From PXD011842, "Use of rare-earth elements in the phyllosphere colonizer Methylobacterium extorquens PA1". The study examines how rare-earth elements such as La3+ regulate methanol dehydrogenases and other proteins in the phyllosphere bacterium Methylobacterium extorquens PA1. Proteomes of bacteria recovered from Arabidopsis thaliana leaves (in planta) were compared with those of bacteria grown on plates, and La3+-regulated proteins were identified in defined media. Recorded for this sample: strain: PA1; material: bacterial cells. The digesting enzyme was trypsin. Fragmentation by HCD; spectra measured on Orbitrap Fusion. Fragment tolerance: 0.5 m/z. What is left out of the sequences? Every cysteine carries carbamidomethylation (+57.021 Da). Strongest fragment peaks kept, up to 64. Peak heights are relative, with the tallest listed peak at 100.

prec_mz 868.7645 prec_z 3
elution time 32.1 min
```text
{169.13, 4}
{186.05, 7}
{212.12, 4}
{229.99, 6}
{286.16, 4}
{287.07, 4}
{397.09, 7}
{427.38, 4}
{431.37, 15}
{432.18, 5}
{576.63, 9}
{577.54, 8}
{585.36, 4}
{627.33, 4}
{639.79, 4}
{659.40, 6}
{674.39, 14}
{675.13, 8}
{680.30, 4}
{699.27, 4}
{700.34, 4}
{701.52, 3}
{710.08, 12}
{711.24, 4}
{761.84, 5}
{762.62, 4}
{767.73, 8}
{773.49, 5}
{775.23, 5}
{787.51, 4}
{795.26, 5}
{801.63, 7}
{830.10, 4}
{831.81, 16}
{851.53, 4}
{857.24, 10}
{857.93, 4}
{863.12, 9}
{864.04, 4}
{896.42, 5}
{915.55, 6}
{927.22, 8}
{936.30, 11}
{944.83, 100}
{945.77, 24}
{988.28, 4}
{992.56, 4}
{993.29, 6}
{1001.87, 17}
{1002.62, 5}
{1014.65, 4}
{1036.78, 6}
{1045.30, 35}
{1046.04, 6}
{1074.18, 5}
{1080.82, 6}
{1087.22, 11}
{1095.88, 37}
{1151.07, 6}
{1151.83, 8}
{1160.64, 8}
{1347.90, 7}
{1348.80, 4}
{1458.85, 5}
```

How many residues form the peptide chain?
The peptide is 24 residues long.

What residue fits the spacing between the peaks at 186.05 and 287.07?
The peaks are 101.02 apart, matching threonine (T) with residue mass 101.05.

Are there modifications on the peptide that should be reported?
Modifications to report: none.

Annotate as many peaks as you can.
- y17 2+, 944.83
- y20 2+, 1095.88
- y19 2+, 1045.30
- y18 2+, 1001.87
- y15 2+, 831.81
- y4, 431.37
- y12 2+, 674.39
- y13 2+, 710.08
- y10 2+, 576.63
- p-H2O 3+, 863.12
- y10, 1151.83
- y12, 1347.90
- b2, 186.05
- y6, 659.40
- y4 iso1, 432.18
- y16 2+, 896.42
- b3, 287.07
- b7-NH3, 700.34
- b2-NH3, 169.13
- y7, 787.51
- y12 iso1, 1348.80
- b6-H2O, 585.36
- y9, 1014.65

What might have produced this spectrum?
{"ANTQTSNPENEAPVHVQKLDAQGR": "99%"}